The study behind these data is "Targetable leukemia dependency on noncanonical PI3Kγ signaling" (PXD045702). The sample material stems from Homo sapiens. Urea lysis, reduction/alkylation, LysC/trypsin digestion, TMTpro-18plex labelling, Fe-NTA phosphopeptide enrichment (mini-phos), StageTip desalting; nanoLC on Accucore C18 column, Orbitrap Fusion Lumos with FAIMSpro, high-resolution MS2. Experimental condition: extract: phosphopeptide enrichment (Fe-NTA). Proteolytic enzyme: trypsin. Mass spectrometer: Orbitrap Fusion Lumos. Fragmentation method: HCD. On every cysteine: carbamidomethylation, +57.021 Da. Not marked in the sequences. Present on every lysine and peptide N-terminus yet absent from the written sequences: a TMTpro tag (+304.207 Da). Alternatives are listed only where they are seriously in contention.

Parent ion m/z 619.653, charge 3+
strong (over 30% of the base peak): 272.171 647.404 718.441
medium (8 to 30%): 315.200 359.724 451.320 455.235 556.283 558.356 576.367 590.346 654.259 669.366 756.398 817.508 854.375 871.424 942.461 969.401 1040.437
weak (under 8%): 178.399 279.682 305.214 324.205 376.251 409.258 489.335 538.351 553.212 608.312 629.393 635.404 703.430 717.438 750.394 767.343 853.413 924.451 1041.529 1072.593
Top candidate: ALSAAVADSLTNS[Phospho]PR [high, 99%]
Modified residues: phosphorylation on S13; Calculated monoisotopic mass: 1855.9365 Da; Backbone bonds with an ion: 12 of 14; Taxon: Homo sapiens
Ion assignments: y2 at 272.17, intact tag at 305.21, b1 at 376.25, y4-H3PO4 at 455.24, b2 at 489.34, y4 at 553.21, y5-H3PO4 at 556.28, b3-H2O at 558.36, b3 at 576.37, b4-H2O at 629.39, b4 at 647.40, y5 at 654.26, y6-H3PO4 at 669.37, b5 at 718.44, y7-H3PO4 at 756.40, y6 at 767.34, b6 at 817.51, y7 at 854.38, y8-H3PO4 at 871.42, y9-H3PO4 at 942.46, y8 at 969.40, y9 at 1040.44, y10-H3PO4 at 1041.53, b9-H2O at 1072.59